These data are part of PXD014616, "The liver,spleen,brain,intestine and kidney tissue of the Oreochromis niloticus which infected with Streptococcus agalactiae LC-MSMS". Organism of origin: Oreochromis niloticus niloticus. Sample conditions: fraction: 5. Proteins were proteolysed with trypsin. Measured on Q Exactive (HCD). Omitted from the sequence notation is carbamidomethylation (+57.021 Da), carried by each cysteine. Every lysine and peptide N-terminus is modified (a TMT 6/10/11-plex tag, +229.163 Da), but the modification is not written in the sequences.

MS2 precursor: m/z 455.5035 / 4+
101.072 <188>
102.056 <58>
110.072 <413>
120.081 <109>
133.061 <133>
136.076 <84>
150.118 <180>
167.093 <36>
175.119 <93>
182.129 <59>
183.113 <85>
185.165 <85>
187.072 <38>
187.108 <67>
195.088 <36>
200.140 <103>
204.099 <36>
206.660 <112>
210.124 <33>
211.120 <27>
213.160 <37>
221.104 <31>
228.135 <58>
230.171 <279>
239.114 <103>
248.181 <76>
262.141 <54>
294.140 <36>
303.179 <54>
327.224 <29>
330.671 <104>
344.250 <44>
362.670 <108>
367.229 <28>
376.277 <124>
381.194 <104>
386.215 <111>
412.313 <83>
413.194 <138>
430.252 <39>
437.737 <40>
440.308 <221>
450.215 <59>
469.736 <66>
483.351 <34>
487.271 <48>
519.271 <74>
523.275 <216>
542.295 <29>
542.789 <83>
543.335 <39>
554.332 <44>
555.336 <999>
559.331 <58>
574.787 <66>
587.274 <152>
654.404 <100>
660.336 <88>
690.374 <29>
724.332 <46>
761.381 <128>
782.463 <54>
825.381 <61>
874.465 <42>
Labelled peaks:
- y1+, 175.119
- y2+, 303.179
- y3+, 450.215
- y4+, 587.274
- y4++, 294.140
- y5+, 724.332
- y5++, 362.670
- y6+, 825.381
- y6++, 413.194
- y7++, 469.736
- y8++, 519.271
- b1+, 327.224
- b2+, 440.308
- b3+, 555.336
- b4+, 654.404
- b5+, 782.463
- y3-CH4SO+, 386.215
- y4-CH4SO+, 523.275
- y4-CH4SO++, 262.141
- y5-CH4SO+, 660.336
- y5-CH4SO++, 330.671
- y6-CH4SO+, 761.381
- y6-CH4SO++, 381.194
- y7-CH4SO+, 874.465
- y7-CH4SO++, 437.737
- y8-CH4SO++, 487.271
- y9-NH3++, 574.787
- a2+, 412.313
- internal VI-CO, 185.165
- internal VQ-CO, 200.140
- internal TH-CO, 211.120
- internal VI, 213.160
- internal TH-H2O, 221.104
- internal VQ, 228.135
- internal TH, 239.114
- imm. Q, 101.072
- imm. H, 110.072
- cleaved tag, 230.171
Sequences that fit: {"PIDVQVITHHM[Oxidation]QR": "99%"}
Mods: oxidation on M11
Chemical formula: C76[13C]4H132N23[15N]O22S
Calculated monoisotopic mass: 1817.9773 Da
Cleavages seen: 12 of 12
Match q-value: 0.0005
Measured neutral mass: 1817.985 Da
Order taken from the database: none